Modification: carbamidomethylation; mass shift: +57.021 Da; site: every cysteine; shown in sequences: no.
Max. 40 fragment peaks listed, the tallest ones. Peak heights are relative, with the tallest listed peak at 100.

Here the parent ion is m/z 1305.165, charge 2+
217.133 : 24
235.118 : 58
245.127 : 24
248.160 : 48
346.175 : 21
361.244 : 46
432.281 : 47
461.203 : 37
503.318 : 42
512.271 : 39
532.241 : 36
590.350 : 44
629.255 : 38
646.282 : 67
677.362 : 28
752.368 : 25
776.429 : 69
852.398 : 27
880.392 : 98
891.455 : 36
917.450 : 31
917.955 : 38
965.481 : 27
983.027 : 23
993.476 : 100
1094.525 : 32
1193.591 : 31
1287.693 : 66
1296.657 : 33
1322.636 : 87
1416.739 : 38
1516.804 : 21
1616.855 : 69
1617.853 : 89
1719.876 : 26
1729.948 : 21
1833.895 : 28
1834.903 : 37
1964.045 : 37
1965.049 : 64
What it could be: {"PFTDANPHITVEPTVVDWSAALTK": "99%"}
Backbone bonds with an ion: 17 of 23; Protein match: Extracellular solute-binding protein family 1 (Cthe_1020, A3DE73)
Peak identities:
- y2 +TK, 248.16
- y3 +L, 361.24
- y4 +A, 432.28
- y5 +A, 503.32
- y6 +S, 590.35
- y7 +W, 776.43
- y8 +D, 891.46
- y12, 1287.69
- y13 +E, 1416.74
- y15 +TV, 1616.86
- y16 +I, 1729.95
- y18 +PH, 1964.05
- b2 +PF, 245.13
- b3 +T, 346.18
- b4 +D, 461.20
- b5 +A, 532.24
- b6 +N, 646.28
- b8 +PH, 880.39
- b9 +I, 993.48
- b10 +T, 1094.53
- b11 +V, 1193.59
- b12 +E, 1322.64
- b17, 1833.90
- b17^2, 917.45
- b6-NH3, 629.26
- a2, 217.13
- a8, 852.40
- a9, 965.48
- parent-NH3^2, 1296.66
- internal PH, 235.12
- internal PTVVD, 512.27
- internal PHITVE, 677.36
- b17^2 13C, 917.96
- y15 13C, 1617.85
- b17 13C, 1834.90
- y18 13C, 1965.05

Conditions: Experimental condition: organism: SEM1b microbial consortium (Ruminiclostridium thermocellum, Coprothermobacter proteolyticus, Methanothermobacter thermautotrophicus and others); material: cells from culture; medium: spruce cellulose medium; time: 18 h. Peptides were produced with trypsin as the protease. Data were collected with HCD fragmentation on Q Exactive.